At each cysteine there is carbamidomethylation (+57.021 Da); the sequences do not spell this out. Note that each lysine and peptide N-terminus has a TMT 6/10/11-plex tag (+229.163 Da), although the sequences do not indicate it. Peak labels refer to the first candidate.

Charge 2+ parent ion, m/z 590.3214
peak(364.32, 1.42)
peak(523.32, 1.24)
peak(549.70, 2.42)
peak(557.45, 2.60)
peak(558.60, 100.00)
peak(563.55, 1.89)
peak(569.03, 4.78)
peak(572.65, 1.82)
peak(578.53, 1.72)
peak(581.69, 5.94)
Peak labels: none
Best candidate: NSVSQM[+15.9949]LR, probability 0.60

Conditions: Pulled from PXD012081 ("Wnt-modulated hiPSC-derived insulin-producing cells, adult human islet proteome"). The biological material was derived from Homo sapiens. Conditions of this sample: run type: fraction series; material: hiPSC-derived pancreatic endocrine cells and adult pancreatic islets (mixed in TMT pool); extract: basic pH reversed-phase peptide fraction. Digest: trypsin. Fragmentation by CID; spectra measured on Orbitrap Fusion. MS2 resolution: low (0.5 m/z tolerance).